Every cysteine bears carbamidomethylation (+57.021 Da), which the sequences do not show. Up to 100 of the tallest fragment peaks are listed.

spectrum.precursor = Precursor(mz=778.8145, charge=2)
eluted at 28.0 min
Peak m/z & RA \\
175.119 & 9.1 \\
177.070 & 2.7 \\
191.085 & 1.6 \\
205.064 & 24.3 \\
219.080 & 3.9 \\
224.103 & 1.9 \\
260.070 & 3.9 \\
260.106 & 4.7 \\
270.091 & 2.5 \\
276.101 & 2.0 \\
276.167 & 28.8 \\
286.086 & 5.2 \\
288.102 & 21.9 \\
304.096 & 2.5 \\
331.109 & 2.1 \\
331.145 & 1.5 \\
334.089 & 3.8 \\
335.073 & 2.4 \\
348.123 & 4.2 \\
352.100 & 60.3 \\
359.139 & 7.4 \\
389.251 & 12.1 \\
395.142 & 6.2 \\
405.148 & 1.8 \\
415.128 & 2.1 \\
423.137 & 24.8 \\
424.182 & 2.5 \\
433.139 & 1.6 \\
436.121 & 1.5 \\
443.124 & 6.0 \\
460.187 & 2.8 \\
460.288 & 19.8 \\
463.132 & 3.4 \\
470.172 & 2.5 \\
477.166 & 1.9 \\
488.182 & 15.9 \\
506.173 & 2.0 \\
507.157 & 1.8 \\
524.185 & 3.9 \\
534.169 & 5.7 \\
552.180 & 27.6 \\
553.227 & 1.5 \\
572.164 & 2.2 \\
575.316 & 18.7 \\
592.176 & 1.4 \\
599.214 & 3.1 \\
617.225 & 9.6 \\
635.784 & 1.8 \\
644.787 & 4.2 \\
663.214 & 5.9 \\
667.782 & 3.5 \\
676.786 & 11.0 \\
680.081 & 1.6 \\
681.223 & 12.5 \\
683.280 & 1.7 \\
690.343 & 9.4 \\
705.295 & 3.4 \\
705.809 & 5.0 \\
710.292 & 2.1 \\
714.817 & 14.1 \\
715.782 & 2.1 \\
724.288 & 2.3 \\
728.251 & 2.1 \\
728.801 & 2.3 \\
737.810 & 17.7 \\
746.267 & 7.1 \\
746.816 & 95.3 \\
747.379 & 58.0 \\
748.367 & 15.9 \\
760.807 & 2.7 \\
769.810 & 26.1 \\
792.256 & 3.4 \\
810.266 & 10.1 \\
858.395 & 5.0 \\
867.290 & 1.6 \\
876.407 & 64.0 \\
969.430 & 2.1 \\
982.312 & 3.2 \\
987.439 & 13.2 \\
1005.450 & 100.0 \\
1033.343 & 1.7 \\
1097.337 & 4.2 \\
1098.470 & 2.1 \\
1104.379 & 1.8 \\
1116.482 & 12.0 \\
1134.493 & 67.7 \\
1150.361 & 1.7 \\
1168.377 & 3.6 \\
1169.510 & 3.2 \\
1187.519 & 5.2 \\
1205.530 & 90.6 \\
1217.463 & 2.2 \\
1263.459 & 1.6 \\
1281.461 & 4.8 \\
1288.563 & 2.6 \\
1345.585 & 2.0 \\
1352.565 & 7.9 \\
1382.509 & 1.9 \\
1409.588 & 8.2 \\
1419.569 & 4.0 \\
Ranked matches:
1. M(ox)GM(ox)AEEEGDDAITR 99%
Modified residues: oxidation on M1 and oxidation on M3
Molecular formula: C59H97N17O28S2
Calculated mass: 1555.6130 Da
Precursor error: +0.9 ppm
Cleavages seen: 13 of 13
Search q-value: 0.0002
Residues the ladder does not order: none
Peak assignments: y1 175.119, a2 177.070, internal M(ox)A-28 191.085, b2 205.064, internal M(ox)A 219.080, internal GM(ox)A 276.101, y2 276.167, b3-64 288.102, b3-18 334.089, internal M(ox)AE 348.123, b3 352.100, b4-64 359.139, y3 389.251, a4 395.142, b4 423.137, y4 460.288, internal M(ox)AEE 477.166, b5-64 488.182, a5 524.185, b5-18 534.169, b5 552.180, y5 575.316, b6-64 617.225, y12-64^2 644.787, b6-18 663.214, y12-18^2 667.782, y12^2 676.786, b6 681.223, y6 690.343, y13^2 705.295, b7-64 746.267, prec-64^2 746.816, prec-18^2 769.810, b7-18 792.256, b7 810.266, y8-18 858.395, b8 867.290, y8 876.407, b9 982.312, y9-18 987.439, y9 1005.450, b10-64 1033.343, b10 1097.337, b11-64 1104.379, y10-18 1116.482, y10 1134.493, b11-18 1150.361, b11 1168.377, y11-18 1187.519, y11 1205.530, b12-64 1217.463, b12-18 1263.459, b12 1281.461, y12-64 1288.563, y13-64 1345.585, y12 1352.565, b13 1382.509, y13 1409.588

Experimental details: Sample source (organism): Dehalococcoides mccartyi CBDB1. Sample conditions: strain: CBDB1; material: cells; medium: carbonate-buffered synthetic medium with acetate, hydrogen and 1,2,3-trichlorobenzene. Digest: trypsin.